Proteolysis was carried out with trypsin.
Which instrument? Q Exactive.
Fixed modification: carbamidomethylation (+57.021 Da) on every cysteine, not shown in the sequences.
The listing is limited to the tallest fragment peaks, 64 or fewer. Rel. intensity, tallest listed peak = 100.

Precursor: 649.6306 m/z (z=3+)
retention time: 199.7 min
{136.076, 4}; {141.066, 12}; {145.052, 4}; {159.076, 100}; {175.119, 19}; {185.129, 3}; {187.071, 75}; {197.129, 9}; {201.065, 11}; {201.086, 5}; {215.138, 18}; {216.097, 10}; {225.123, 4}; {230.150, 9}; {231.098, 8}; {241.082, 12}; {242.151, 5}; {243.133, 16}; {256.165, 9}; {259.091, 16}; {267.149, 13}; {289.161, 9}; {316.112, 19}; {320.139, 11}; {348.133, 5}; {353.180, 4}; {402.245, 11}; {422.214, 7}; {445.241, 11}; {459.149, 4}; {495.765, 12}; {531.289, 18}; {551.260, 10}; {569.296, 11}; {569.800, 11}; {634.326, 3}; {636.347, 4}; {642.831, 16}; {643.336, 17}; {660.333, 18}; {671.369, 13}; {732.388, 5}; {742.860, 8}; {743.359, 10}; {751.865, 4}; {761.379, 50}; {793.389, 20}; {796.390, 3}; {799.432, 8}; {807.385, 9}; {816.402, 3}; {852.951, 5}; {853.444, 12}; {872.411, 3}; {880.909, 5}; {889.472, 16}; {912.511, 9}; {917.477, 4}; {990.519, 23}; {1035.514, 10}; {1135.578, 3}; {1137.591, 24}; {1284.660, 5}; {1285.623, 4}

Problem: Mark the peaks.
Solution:
ion	m/z
a2	159.076
y1	175.119
b2	187.071
internal AE	201.086
internal EL-CO	215.138
internal EL-H2O	225.123
internal TK	230.150
internal TE	231.098
internal EE-H2O	241.082
internal EL	243.133
internal EE	259.091
y2	289.161
b3	316.112
y3	402.245
y7^2+	445.241
y8^2+	495.765
y4	531.289
y9^2+	569.296
y9^2+ M+1	569.800
y10-NH3^2+	634.326
y10^2+	642.831
y10^2+ M+1	643.336
y5	660.333
y11-H2O^2+	742.860
y6-H2O	743.359
y11^2+	751.865
y6	761.379
y12-H2O^2+	807.385
y13^2+	880.909
y7	889.472
y8	990.519
y9	1137.591
y10	1284.660

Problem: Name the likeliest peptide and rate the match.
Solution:
  DAEEW[+31.9898]FFTKTEELNR	90%

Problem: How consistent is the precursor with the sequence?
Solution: The calculated m/z is 649.6304, so the error is +0.3 ppm.

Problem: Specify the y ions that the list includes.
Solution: y1, y2, y3, y4, y5, y6, y7, y8, y9, y10, y11 and y13.

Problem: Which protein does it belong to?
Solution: Keratin, type I cytoskeletal 14 (KRT14, P02533, Homo sapiens), residues 301 to 315.

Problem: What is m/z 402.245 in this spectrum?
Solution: Ion: y3. m/z: 402.245. Corresponds to the last 3 residues (LNR), charge 1+.